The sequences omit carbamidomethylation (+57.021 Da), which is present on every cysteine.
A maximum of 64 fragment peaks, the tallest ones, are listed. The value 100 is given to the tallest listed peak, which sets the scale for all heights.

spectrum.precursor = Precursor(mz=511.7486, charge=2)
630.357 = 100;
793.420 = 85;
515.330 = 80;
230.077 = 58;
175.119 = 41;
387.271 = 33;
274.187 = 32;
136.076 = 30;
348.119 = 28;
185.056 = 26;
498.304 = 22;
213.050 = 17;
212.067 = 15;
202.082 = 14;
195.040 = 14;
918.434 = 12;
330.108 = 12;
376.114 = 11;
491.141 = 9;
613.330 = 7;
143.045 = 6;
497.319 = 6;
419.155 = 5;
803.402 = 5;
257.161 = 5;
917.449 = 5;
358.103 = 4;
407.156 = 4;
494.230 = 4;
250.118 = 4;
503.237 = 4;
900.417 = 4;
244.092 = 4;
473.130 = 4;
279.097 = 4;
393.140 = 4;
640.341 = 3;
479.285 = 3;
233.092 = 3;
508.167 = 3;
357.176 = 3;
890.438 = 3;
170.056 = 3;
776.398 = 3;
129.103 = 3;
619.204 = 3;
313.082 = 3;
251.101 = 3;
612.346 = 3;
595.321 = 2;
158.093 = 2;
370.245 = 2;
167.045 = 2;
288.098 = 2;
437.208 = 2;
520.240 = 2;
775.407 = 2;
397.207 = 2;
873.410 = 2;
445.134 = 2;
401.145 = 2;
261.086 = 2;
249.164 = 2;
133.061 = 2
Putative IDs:
1. DNYDQLVR (99%)
PTMs: none
Formula: C43H67N13O16
Precursor mass error: -0.2 ppm
Measured neutral mass: 1021.483 Da
Order not shown by the fragments: D1-N2
Fragment assignments:
630.357 = 100 y5;
793.420 = 85 y6;
515.330 = 80 y4;
230.077 = 58 b2;
175.119 = 41 y1;
387.271 = 33 y3;
274.187 = 32 y2;
136.076 = 30 immonium Y;
348.119 = 28 ?;
185.056 = 26 ?;
498.304 = 22 y4-NH3;
213.050 = 17 b2-NH3;
212.067 = 15 b2-H2O;
202.082 = 14 a2;
195.040 = 14 ?;
918.434 = 12 ?;
330.108 = 12 ?;
376.114 = 11 b3-NH3;
491.141 = 9 b4-NH3;
613.330 = 7 y5-NH3;
143.045 = 6 ?;
497.319 = 6 y4-H2O;
419.155 = 5 ?;
803.402 = 5 ?;
257.161 = 5 y2-NH3;
917.449 = 5 ?;
358.103 = 4 ?;
407.156 = 4 internal-YDQ;
494.230 = 4 ?;
250.118 = 4 ?;
503.237 = 4 prec-NH3²⁺;
900.417 = 4 ?;
244.092 = 4 internal-DQ;
473.130 = 4 ?;
279.097 = 4 internal-YD;
393.140 = 4 b3;
640.341 = 3 ?;
479.285 = 3 ?;
233.092 = 3 ?;
508.167 = 3 b4;
357.176 = 3 internal-DQL;
890.438 = 3 y7-NH3;
170.056 = 3 ?;
776.398 = 3 y6-NH3;
129.103 = 3 ?;
619.204 = 3 b5-NH3;
313.082 = 3 ?;
251.101 = 3 internal-YD-CO;
612.346 = 3 y5-H2O;
595.321 = 2 ?;
158.093 = 2 y1-NH3;
370.245 = 2 y3-NH3;
167.045 = 2 ?;
288.098 = 2 ?;
437.208 = 2 ?;
520.240 = 2 internal-YDQL;
775.407 = 2 y6-H2O;
397.207 = 2 ?;
873.410 = 2 ?;
445.134 = 2 ?;
401.145 = 2 ?;
261.086 = 2 ?;
249.164 = 2 ?;
133.061 = 2 ?

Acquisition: Experimental condition: run type: standard. Tandem mass spectra were obtained by HCD. These are synthetic peptides, not a digest.